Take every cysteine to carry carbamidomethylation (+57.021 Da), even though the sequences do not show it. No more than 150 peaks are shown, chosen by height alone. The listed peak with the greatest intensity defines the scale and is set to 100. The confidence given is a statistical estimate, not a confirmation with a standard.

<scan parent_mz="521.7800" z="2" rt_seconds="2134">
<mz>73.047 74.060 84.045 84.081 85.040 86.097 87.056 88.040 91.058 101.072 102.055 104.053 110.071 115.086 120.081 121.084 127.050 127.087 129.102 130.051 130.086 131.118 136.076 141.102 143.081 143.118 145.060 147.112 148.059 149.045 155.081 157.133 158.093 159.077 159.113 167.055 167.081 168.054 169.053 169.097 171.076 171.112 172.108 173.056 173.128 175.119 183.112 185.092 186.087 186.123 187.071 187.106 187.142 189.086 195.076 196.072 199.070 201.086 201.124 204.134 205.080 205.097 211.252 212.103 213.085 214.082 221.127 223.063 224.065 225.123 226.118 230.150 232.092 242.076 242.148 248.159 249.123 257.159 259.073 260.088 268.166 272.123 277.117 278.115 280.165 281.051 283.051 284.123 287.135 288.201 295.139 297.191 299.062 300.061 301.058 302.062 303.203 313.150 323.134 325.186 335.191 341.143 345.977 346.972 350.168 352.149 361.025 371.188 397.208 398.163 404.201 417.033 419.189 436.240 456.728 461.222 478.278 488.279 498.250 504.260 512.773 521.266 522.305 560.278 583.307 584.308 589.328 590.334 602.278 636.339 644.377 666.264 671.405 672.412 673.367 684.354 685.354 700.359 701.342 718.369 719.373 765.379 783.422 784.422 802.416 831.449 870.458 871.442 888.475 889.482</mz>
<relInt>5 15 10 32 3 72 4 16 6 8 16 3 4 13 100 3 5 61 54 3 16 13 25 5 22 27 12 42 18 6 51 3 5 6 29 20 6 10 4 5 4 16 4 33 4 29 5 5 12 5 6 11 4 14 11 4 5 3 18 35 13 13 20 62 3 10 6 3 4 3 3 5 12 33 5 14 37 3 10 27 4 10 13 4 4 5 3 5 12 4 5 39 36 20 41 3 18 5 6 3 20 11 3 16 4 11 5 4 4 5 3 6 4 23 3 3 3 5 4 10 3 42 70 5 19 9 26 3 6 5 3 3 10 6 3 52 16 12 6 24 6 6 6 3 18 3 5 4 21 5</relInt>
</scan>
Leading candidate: GPGLETGQVGK
Certainty: confident
Chemical formula: C44H75N13O16
Intensity explained: 34%
Precursor neutral mass: 1041.545 Da
Cleavage: one end was not made by the enzyme
Matched peaks: 74.060 [immonium T], 84.045 [immonium E-H2O], 84.081 [immonium K-NH3], 86.097 [immonium L/I], 101.072 [immonium Q], 102.055 [immonium E], 127.087 [a2], 129.102 [y1-H2O], 130.086 [y1-NH3], 147.112 [y1], 155.081 [b2], 186.123 [y2-H2O], 187.106 [y2-NH3], 204.134 [y2], 212.103 [b3], 268.166 [PGL internal], 287.135 [TGQ internal], 297.191 [a4], 303.203 [y3], 325.186 [b4], 397.208 [PGLE internal], 488.279 [y5], 512.773 [p-H2O^2], 589.328 [y6], 590.334 [y6 iso1], 700.359 [y7-H2O], 701.342 [y7-NH3], 718.369 [y7], 719.373 [y7 iso1], 831.449 [y8], 870.458 [y9-H2O], 871.442 [y9-NH3], 888.475 [y9], 889.482 [y9 iso1]

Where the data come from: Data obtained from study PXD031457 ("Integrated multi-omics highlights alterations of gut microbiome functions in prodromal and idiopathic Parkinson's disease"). Fecal proteins reduced (DTT), alkylated (iodoacetamide), SP3 bead clean-up, trypsin digestion, two peptide elution fractions; nanoLC on Acclaim PepMap C18 coupled via TriVersa NanoMate to Q Exactive HF, full MS 350-1550 m/z at 120,000 resolution, label-free. Recorded for this sample: organism: human gut metagenome; material: feces; clinical group: idiopathic REM sleep behaviour disorder. The protease used was trypsin. Mass spectrometer: Q Exactive HF.